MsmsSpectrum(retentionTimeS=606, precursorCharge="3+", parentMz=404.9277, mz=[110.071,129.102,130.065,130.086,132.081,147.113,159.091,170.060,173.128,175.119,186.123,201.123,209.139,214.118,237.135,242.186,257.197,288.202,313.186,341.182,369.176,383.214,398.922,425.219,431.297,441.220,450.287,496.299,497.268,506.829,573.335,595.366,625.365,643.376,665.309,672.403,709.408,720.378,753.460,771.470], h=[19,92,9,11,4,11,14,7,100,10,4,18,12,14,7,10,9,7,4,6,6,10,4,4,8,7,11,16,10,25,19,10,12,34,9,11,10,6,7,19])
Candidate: SLLKKPDGVKK
Probability correct: 0.99
Modified residues: none; Monoisotopic mass: 1211.7602 Da; Bond coverage: 6 of 10
Fragment annotation:
129.102  y1-H2O
130.086  y1-NH3
147.113  y1
173.128  a2
201.123  b2
242.186  internal-LK
257.197  y2-H2O
313.186  y6-H2O++
341.182  internal-KPD
369.176  internal-PDGV
398.922  precursor-H2O+++
431.297  y4
450.287  y8++
497.268  internal-PDGVK
506.829  y9++
625.365  y6-H2O
643.376  y6
753.460  y7-H2O
771.470  y7

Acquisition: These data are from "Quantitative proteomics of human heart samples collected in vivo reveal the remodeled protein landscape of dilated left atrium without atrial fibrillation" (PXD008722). Material from Homo sapiens was analysed. Sample details: material: right atrium biopsy; clinical group: mitral valve regurgitation; fraction: 6. The protein sample was treated with trypsin for digestion. Instrument: Q Exactive; fragmentation: HCD.